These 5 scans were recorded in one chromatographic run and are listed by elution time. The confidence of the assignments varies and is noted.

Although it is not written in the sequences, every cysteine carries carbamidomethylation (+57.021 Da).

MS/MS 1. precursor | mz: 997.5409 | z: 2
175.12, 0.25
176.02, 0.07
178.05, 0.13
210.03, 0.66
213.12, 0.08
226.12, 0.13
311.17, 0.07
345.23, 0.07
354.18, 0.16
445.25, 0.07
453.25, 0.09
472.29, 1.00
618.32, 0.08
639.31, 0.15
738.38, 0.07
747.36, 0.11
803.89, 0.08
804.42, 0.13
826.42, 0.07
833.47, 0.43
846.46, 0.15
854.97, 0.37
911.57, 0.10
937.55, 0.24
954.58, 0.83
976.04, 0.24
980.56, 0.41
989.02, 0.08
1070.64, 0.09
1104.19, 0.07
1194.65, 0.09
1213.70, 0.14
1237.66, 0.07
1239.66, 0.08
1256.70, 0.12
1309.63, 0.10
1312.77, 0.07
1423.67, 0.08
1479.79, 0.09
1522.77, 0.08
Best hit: AVDPQQVADALKK(carb)DPSIR, outside chance or AVDPQQVADALK(carb)KDPSIR, outside chance
Measured neutral mass: 1993.067 Da
Assignments, assuming the first: y1 (175.12), internal-PQQ (354.18), internal-PQQV (453.25), y4 (472.29), b6 (639.31), b7 (738.38), y15-NH3++ (846.46), y15++ (854.97), p-NH3++ (989.02), y9 (1070.64), y11 (1256.70)

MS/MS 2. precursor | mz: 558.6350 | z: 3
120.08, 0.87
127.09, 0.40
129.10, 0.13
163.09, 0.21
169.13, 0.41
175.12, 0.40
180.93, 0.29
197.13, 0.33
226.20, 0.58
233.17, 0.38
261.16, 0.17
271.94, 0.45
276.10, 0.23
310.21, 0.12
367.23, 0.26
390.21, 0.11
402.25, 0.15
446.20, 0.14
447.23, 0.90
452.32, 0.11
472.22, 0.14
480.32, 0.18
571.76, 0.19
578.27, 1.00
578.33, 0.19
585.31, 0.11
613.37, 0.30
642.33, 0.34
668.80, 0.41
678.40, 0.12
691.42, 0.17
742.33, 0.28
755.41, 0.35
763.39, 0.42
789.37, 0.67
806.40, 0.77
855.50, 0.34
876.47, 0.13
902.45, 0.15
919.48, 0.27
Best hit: AGM(ox)PVLGIIGK(carb)MGNTR, probable
Mods: oxidation on M3 and carbamylation on K11
Formula: C70H124N22O21S2
Error: +4.7 ppm
Matched intensity: 53%
Measured neutral mass: 1672.883 Da
Assignments: internal-PV-CO (169.13), y1 (175.12), internal-PV (197.13), b3 (276.10), internal-PVL (310.21), internal-PVLG (367.23), y4 (447.23), b5 (472.22), internal-PVLGI (480.32), y5 (578.27), b7-CH4SO (578.33), b6 (585.31), b7 (642.33), b8-CH4SO (691.42), b8 (755.41), y7-NH3 (789.37), y7 (806.40), y8-NH3 (902.45), y8 (919.48)

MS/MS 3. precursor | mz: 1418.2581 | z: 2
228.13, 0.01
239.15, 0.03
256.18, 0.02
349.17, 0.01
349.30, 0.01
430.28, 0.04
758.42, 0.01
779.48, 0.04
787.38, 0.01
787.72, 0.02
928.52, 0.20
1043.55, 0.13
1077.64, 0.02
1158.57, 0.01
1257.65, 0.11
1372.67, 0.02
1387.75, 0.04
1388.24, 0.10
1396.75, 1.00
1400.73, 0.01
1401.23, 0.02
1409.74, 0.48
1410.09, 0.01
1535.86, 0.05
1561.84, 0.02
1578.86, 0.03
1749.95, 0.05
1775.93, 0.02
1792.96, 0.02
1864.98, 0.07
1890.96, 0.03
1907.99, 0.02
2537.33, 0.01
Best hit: not identified
Measured neutral mass: 2834.502 Da

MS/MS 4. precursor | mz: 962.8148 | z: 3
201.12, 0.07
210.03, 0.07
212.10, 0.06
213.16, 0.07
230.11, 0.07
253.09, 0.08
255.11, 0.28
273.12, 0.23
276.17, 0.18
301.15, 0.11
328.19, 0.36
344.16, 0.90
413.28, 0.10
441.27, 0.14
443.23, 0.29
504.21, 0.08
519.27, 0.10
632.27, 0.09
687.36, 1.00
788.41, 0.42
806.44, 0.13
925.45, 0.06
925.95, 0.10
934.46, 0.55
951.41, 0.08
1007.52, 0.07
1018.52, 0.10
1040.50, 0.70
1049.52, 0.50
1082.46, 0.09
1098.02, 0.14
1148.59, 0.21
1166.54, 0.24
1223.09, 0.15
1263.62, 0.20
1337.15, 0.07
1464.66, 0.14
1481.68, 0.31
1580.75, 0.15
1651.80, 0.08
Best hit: LVDILHDPDQRFAGLLMSWTESGER via the M+1 peak, probable
Mods: none
Formula: C127H197N35O40S
Matched intensity: 47%
Measured neutral mass: 2885.423 Da (M+1 peak)
Assignments: b2 (213.16), internal-HD (253.09), b3 (328.19), y3-NH3 (344.16), a4 (413.28), b4 (441.27), internal-SWTE (504.21), b7 (806.44), y16-H2O++ (925.45), y16-NH3++ (925.95), y16++ (934.46), y8 (951.41), b9 (1018.52), y18++ (1040.50), y9 (1082.46), y19++ (1098.02), y20++ (1166.54), y21++ (1223.09), y23++ (1337.15)

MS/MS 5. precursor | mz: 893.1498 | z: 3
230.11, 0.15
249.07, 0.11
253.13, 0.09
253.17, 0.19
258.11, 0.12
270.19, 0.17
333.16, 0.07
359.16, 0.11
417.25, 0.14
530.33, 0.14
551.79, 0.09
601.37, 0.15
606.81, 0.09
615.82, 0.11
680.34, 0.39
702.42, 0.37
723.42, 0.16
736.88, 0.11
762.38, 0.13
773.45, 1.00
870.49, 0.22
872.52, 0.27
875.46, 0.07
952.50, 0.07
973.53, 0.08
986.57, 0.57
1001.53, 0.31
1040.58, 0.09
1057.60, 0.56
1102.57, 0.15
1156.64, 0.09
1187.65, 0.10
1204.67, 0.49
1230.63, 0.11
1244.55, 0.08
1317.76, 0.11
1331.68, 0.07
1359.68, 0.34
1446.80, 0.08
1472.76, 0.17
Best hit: LRPLNEFMTQELFANVATAILER via the M+1 peak, secure
Mods: none
Formula: C120H194N32O35S
Matched intensity: 93%
Measured neutral mass: 2676.428 Da (M+1 peak)
Assignments: internal-TQ (230.11), b2-NH3 (253.17), internal-QE (258.11), b2 (270.19), internal-FAN (333.16), internal-TQE (359.16), y3 (417.25), y4 (530.33), b9++ (551.79), y5 (601.37), b10-H2O++ (606.81), b10++ (615.82), b11++ (680.34), y6 (702.42), b6 (723.42), b12++ (736.88), y7 (773.45), b7 (870.49), y8 (872.52), b16++ (952.50), a8 (973.53), y9 (986.57), b8 (1001.53), y10-NH3 (1040.58), y10 (1057.60), b9 (1102.57), y11-NH3 (1187.65), y11 (1204.67), b10 (1230.63), y12 (1317.76), a11 (1331.68), b11 (1359.68), y13 (1446.80), b12 (1472.76)

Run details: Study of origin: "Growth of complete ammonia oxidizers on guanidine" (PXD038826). Organism(s): Candidatus Nitrospira inopinata. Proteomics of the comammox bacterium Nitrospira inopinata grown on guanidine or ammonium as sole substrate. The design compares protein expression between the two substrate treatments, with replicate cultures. Cells lysed in urea/thiourea, reduced with DTT, alkylated with iodoacetamide, trypsin digested, desalted on C18 ZipTips; nanoLC-MS on Q Exactive HF, Orbitrap MS 350-1550 m/z at 120,000 resolution. Digestion of the proteins employed trypsin. The peptide ions were fragmented by HCD; the mass spectrometer was Q Exactive HF.